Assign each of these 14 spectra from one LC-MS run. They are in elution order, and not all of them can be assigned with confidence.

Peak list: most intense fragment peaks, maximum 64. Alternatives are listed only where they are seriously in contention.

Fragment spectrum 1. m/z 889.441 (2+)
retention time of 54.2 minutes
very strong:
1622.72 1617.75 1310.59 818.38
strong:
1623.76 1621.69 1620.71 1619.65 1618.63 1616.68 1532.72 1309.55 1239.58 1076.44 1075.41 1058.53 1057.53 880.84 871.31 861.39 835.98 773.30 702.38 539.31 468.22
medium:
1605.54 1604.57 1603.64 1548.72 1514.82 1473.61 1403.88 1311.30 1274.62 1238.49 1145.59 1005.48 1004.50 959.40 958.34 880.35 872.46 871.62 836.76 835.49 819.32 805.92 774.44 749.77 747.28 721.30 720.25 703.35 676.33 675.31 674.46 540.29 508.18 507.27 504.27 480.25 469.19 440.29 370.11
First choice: (tmtpro)-YAYAN(deam)AVSEEEAR, fairly confident, 90%
Mods: a TMTpro tag on the N-terminus and deamidation on N5
Chemical formula: C71[13C]7H117N17[15N]2O28
Share of listed intensity explained: 35%
Bond coverage: 10 of 12
Ion assignments:
  504.27 y4
  720.25 y6
  1005.48 y9
  1076.44 y10
  1239.58 y11
  1310.59 y12
  468.22 b1
  539.31 b2
  702.38 b3
  773.30 b4
  959.40 b6
  1058.53 b7
  1145.59 b8
  1274.62 b9
  1532.72 b11
  1603.64 b12
  871.31 b5-NH3
  1514.82 b11-H2O
  440.29 a1
  674.46 a3
  880.35 precursor-H2O²⁺
  469.19 b1+i
  774.44 b4+i
  1604.57 b12+i

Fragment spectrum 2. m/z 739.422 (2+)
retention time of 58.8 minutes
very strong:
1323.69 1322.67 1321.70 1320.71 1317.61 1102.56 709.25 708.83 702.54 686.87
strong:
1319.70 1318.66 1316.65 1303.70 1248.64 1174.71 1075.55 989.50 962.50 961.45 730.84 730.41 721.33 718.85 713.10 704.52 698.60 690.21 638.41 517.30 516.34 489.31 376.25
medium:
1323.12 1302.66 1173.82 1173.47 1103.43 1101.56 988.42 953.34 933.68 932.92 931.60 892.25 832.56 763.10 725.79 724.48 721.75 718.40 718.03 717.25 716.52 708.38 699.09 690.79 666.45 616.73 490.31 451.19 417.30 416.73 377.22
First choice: (tmtpro)-ALGSQAELVER with an M+1 precursor, leaning, 75%; else (tmtpro)-ALGSQ(deam)AELVER, doubtful, 10%
The 1 Da shift has two readings: isotope or deamidation.
Ion assignments (top candidate):
  516.34 y4
  716.52 y6
  931.60 y8
  988.42 y9
  1101.56 y10
  376.25 b1
  489.31 b2
  832.56 b6
  961.45 b7
  1173.47 b9
  1302.66 b10
  933.68 a7
  377.22 b1+i
  490.31 b2+i

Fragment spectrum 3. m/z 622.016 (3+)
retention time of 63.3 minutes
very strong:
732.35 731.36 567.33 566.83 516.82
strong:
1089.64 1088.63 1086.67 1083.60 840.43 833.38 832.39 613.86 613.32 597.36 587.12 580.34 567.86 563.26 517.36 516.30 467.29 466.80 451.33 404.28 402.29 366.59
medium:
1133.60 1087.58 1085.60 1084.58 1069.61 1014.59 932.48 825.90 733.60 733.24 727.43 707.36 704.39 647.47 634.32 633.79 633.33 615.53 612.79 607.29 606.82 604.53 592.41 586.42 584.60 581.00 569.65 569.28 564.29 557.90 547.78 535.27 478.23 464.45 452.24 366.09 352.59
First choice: (tmtpro)-AGATVVEVTPPYQAR with an M+1 precursor, fairly confident, 90%
Mods: a TMTpro tag on the N-terminus
Chemical formula: C77[13C]7H136N20[15N]2O25
Share of listed intensity explained: 26%
Bond coverage: 5 of 14
Ion assignments:
  634.32 y5
  731.36 y6
  832.39 y7
  580.34 y10²⁺
  704.39 b5
  932.48 b7
  516.30 b8²⁺
  566.83 b9²⁺
  615.53 b10²⁺
  557.90 b9-H2O²⁺

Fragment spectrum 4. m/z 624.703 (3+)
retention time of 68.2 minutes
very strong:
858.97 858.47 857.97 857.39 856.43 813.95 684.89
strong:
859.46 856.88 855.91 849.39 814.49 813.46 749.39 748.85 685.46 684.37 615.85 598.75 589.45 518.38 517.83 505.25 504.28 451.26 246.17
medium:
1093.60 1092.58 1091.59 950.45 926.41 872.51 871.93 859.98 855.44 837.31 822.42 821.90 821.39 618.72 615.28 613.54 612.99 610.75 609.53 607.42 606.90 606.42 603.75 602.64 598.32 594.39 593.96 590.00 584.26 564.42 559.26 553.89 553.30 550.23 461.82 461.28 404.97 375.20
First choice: (tmtpro)-AK(tmtpro)IIAFDEEAR with an M+1 precursor, confident, 99%
Mods: a TMTpro tag on the N-terminus and a TMTpro tag on K2
Chemical formula: C72[13C]14H141N17[15N]4O24
Share of listed intensity explained: 23%
Bond coverage: 8 of 10
Ion assignments:
  246.17 y2
  375.20 y3
  504.28 y4
  837.31 y7
  950.45 y8
  404.97 b2²⁺
  461.28 b3²⁺
  517.83 b4²⁺
  553.30 b5²⁺
  684.89 b7²⁺
  813.95 b9²⁺
  849.39 b10²⁺
  748.85 b8²⁺ or y10²⁺
  505.25 y4+i

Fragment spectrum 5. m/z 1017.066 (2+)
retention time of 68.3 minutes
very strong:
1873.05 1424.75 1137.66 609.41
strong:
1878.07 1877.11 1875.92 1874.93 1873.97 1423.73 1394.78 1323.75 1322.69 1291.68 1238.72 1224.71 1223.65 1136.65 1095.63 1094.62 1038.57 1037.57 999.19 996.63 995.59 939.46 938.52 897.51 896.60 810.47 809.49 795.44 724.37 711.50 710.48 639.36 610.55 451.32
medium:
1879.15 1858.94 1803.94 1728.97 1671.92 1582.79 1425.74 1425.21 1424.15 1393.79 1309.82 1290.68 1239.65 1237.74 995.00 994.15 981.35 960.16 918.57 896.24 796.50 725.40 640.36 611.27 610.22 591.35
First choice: (tmtpro)-GGGYAVEVVTADGTK(tmtpro) with an M+1 precursor, confident, 99%
Mods: a TMTpro tag on the N-terminus and a TMTpro tag on K15
Chemical formula: C77[13C]14H148N18[15N]4O29
Share of listed intensity explained: 43%
Bond coverage: 10 of 14
Ion assignments:
  451.32 y1
  609.41 y3
  724.37 y4
  795.44 y5
  896.60 y6
  995.59 y7
  1094.62 y8
  1223.65 y9
  1322.69 y10
  1393.79 y11
  639.36 b4
  710.48 b5
  809.49 b6
  938.52 b7
  1037.57 b8
  1136.65 b9
  1237.74 b10
  1423.73 b12
  591.35 y3-H2O
  1290.68 b11-H2O
  610.22 y3+i
  725.40 y4+i
  796.50 y5+i
  897.51 y6+i
  939.46 b7+i
  1323.75 y10+i

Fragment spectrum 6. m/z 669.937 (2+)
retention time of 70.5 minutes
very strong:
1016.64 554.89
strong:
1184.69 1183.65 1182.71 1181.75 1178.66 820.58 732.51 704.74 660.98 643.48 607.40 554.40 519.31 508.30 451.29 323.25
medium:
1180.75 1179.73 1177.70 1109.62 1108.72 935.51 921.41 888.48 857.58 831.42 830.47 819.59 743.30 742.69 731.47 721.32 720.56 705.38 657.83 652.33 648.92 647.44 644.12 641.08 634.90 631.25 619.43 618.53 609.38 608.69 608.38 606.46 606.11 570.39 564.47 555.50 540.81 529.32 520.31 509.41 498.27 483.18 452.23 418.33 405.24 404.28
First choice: (tmtpro)-VDVIVGK(tmtpro) with an M+1 precursor, fairly confident, 90%
Mods: a TMTpro tag on the N-terminus and a TMTpro tag on K7
Chemical formula: C49[13C]14H110N10[15N]4O16
Share of listed intensity explained: 17%
Bond coverage: 6 of 6
Ion assignments:
  451.29 y1
  508.30 y2
  607.40 y3
  720.56 y4
  819.59 y5
  404.28 b1
  519.31 b2
  731.47 b4
  830.47 b5
  452.23 y1+i
  509.41 y2+i
  520.31 b2+i

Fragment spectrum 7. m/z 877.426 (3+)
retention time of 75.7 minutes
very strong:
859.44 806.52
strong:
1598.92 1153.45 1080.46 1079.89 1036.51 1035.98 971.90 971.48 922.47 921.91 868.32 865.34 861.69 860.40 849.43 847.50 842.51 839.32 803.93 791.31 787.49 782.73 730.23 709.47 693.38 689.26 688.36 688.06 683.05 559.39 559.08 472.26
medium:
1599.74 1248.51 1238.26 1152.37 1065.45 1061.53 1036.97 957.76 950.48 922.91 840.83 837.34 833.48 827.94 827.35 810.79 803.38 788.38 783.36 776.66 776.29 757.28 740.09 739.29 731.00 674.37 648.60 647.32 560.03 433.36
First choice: (tmtpro)-GAPLYDSGPDSLSDYVESPEAR with an M+1 precursor, fairly confident, 90%
Mods: a TMTpro tag on the N-terminus
Chemical formula: C108[13C]7H174N26[15N]2O42
Share of listed intensity explained: 32%
Bond coverage: 9 of 21
Ion assignments:
  472.26 y4
  559.39 y5
  688.36 y6
  787.49 y7
  950.48 y8
  1152.37 y10
  433.36 b2
  806.52 b5
  683.05 b11²⁺
  739.29 b12²⁺
  840.83 b14²⁺
  921.91 b15²⁺
  971.90 b16²⁺
  1035.98 b17²⁺
  1079.89 b18²⁺
  782.73 y14²⁺ or b13²⁺
  1065.45 y9 or b8
  788.38 y7+i

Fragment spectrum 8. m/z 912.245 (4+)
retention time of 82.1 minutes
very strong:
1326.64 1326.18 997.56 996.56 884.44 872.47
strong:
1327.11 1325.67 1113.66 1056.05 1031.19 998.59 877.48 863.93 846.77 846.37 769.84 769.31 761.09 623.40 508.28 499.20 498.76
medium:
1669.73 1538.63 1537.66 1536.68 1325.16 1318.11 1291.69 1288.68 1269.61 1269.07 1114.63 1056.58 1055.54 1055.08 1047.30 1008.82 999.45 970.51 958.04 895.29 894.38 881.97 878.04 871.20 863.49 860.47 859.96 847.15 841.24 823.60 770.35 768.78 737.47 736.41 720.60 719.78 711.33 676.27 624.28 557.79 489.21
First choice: (tmtpro)-ITTWNQGC(cam)GDVPVNK(tmtpro)GEAIPYIDGK(tmtpro) with an M+1 precursor, leaning, 70%; else (tmtpro)-ITTWN(deam)QGC(cam)GDVPVNK(tmtpro)GEAIPYIDGK(tmtpro), doubtful, 10%
The 1 Da shift has two readings: isotope or deamidation.
Ion assignments (top candidate):
  508.28 y2
  623.40 y3
  736.41 y4
  996.56 y6
  498.76 y6²⁺
  1055.54 y14²⁺
  1536.68 b11
  1325.67 b19²⁺
  1291.69 y9-H2O
  624.28 y3+i
  1537.66 b11+i

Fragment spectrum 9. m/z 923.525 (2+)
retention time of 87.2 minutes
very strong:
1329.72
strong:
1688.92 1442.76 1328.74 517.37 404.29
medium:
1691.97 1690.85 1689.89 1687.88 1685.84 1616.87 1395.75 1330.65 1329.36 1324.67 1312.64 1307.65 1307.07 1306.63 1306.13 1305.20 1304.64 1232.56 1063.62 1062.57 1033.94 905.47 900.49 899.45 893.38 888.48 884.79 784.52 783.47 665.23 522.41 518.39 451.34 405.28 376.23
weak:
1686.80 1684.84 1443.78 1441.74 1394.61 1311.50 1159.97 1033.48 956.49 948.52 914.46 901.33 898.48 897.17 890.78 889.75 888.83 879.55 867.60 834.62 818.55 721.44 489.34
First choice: (tmtpro)-VIPGFEDFN(deam)AK(tmtpro), leaning, 70%; else (tmtpro)-VIPGFEDFNAK(tmtpro) with an M+1 precursor, doubtful, 20%
The 1 Da shift has two readings: isotope or deamidation.
Ion assignments (top candidate):
  451.34 y1
  522.41 y2
  899.45 y5
  1232.56 y8
  1329.72 y9
  1442.76 y10
  404.29 b1
  517.37 b2
  818.55 b5
  1062.57 b7
  1324.67 b9
  1395.75 b10
  1312.64 y9-NH3
  1306.63 b9-H2O
  1307.65 b9-NH3
  376.23 a1
  489.34 a2
  405.28 b1+i
  518.39 b2+i
  1330.65 y9+i
  1443.78 y10+i

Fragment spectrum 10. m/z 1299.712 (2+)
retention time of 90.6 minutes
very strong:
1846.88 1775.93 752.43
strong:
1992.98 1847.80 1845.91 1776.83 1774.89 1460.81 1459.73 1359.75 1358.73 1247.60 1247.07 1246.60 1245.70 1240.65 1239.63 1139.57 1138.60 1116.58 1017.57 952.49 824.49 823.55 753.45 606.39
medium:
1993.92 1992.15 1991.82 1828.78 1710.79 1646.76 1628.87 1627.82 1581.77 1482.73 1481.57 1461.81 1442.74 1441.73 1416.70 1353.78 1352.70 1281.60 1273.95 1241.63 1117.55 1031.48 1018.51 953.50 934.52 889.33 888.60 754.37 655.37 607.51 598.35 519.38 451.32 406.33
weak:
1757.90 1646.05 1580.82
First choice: (tmtpro)-TLSPGQEVELTWEAPGFK(tmtpro) with an M+1 precursor, confident, 99%
Mods: a TMTpro tag on the N-terminus and a TMTpro tag on K18
Chemical formula: C107[13C]14H187N23[15N]4O35
Share of listed intensity explained: 56%
Bond coverage: 15 of 17
Ion assignments:
  451.32 y1
  598.35 y2
  655.37 y3
  752.43 y4
  823.55 y5
  952.49 y6
  1138.60 y7
  1239.63 y8
  1352.70 y9
  1580.82 y11
  1992.15 y15
  406.33 b1
  519.38 b2
  606.39 b3
  888.60 b6
  1017.57 b7
  1116.58 b8
  1245.70 b9
  1358.73 b10
  1459.73 b11
  1774.89 b13
  1845.91 b14
  934.52 y6-H2O
  1441.73 b11-H2O
  1442.74 b11-NH3
  1627.82 b12-H2O
  1628.87 b12-NH3
  1757.90 b13-NH3
  1828.78 b14-NH3
  607.51 b3+i
  753.45 y4+i
  824.49 y5+i
  953.50 y6+i
  1018.51 b7+i
  1117.55 b8+i
  1246.60 b9+i
  1353.78 y9+i
  1359.75 b10+i

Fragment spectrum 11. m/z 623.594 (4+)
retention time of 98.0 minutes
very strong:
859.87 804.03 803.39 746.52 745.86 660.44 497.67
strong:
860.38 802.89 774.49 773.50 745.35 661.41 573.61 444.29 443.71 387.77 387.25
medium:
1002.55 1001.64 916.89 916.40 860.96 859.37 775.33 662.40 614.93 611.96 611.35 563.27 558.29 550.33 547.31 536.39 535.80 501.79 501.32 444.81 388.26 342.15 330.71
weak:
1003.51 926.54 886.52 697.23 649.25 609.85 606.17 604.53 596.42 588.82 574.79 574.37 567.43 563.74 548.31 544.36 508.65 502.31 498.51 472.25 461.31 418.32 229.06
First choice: (tmtpro)-IELLLDPDSFNEVEQLRR with an M+1 precursor, fairly confident, 85%
Mods: a TMTpro tag on the N-terminus
Chemical formula: C104[13C]7H181N27[15N]2O35
Share of listed intensity explained: 46%
Bond coverage: 7 of 17
Ion assignments:
  444.29 y3
  745.86 y12²⁺
  497.67 y12³⁺
  802.89 y13²⁺
  535.80 y13³⁺
  859.87 y14²⁺
  573.61 y14³⁺
  611.35 y15³⁺
  418.32 b1
  547.31 b2
  660.44 b3
  773.50 b4
  1001.64 b6
  548.31 b2+i
  661.41 b3+i
  774.49 b4+i
  1002.55 b6+i

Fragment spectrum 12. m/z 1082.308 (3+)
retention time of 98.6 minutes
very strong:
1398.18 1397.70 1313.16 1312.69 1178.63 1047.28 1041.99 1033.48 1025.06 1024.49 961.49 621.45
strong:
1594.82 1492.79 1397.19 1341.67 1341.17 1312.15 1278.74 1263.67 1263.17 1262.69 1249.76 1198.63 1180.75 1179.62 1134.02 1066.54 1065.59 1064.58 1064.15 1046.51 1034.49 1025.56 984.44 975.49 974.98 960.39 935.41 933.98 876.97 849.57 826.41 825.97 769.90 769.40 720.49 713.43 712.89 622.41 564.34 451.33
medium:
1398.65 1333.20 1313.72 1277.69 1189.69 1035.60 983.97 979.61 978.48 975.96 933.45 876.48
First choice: (tmtpro)-K(tmtpro)AM(ox)LGDIAILTGGTVISEEVGLK(tmtpro) with an M+1 precursor, confident, 99%
Mods: a TMTpro tag on the N-terminus, a TMTpro tag on K1, oxidation on M3 and a TMTpro tag on K23
Chemical formula: C126[13C]21H254N28[15N]6O43S
Share of listed intensity explained: 44%
Bond coverage: 14 of 22
Ion assignments:
  451.33 y1
  564.34 y2
  621.45 y3
  720.49 y4
  849.57 y5
  978.48 y6
  1065.59 y7
  1178.63 y8
  1277.69 y9
  1492.79 y12
  712.89 b8²⁺
  769.40 b9²⁺
  825.97 b10²⁺
  876.97 b11²⁺
  933.98 b13²⁺
  984.44 b14²⁺
  1033.48 b15²⁺
  1134.02 b17²⁺
  1198.63 b18²⁺
  1263.17 b19²⁺
  1312.69 b20²⁺
  1341.17 b21²⁺
  1397.70 b22²⁺
  622.41 y3+i
  1066.54 y7+i
  1179.62 y8+i

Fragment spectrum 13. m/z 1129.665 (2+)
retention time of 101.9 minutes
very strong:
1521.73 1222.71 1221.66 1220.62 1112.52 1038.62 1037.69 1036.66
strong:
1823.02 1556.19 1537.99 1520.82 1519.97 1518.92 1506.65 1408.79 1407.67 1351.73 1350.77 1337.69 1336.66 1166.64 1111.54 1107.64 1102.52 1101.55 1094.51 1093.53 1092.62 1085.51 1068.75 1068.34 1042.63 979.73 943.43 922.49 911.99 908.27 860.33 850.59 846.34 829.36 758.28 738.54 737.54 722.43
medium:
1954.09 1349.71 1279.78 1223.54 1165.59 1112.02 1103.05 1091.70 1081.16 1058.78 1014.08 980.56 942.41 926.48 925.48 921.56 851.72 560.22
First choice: (tmtpro)-K(tmtpro)LADELASVTALFN(deam)R with an M+1 precursor, tentative, 60%
Ion assignments:
  722.43 y6
  1092.62 y10
  1221.66 y11
  1336.66 y12
  1407.67 y13
  1520.82 y14
  737.54 b1
  850.59 b2
  921.56 b3
  1036.66 b4
  1165.59 b5
  1349.71 b7
  1518.92 b9-NH3
  738.54 b1+i
  851.72 b2+i
  1222.71 y11+i

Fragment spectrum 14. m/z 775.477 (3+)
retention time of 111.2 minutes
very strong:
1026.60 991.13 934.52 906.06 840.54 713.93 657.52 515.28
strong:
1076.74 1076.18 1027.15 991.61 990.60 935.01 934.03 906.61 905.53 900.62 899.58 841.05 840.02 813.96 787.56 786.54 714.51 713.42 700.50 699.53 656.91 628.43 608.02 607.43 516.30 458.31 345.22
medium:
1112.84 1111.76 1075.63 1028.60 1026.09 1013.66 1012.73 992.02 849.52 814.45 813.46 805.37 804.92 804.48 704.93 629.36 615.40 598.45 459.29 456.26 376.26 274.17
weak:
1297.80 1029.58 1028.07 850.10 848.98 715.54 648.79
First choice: (tmtpro)-APAAVGTGVNAVLLSALGLAVR, fairly confident, 90%
Mods: a TMTpro tag on the N-terminus
Chemical formula: C98[13C]7H183N27[15N]2O29
Share of listed intensity explained: 52%
Bond coverage: 14 of 21
Ion assignments:
  274.17 y2
  345.22 y3
  458.31 y4
  515.28 y5
  628.43 y6
  699.53 y7
  786.54 y8
  899.58 y9
  1012.73 y10
  1111.76 y11
  648.79 y13²⁺
  376.26 b1
  615.40 b4
  1028.60 b9
  607.43 b11²⁺
  656.91 b12²⁺
  713.42 b13²⁺
  813.96 b15²⁺
  848.98 b16²⁺
  905.53 b17²⁺
  934.52 b18²⁺
  990.60 b19²⁺
  1026.60 b20²⁺
  1075.63 b21²⁺
  804.48 b15-H2O²⁺
  840.02 b16-H2O²⁺
  459.29 y4+i
  516.30 y5+i
  629.36 y6+i
  700.50 y7+i
  787.56 y8+i
  1013.66 y10+i
  1029.58 b9+i
  1112.84 y11+i

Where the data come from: The analysed material came from Streptomyces formicae. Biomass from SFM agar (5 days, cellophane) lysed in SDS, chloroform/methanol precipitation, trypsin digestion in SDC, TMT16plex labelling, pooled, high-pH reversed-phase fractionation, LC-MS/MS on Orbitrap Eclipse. Sample conditions: material: whole-cell biomass; medium: SFM agar; time: 5 days growth. The peptides result from digestion with trypsin. The mass spectrometer used was Orbitrap Eclipse, with CID as the fragmentation method. MS2 resolution: low (0.5 m/z tolerance).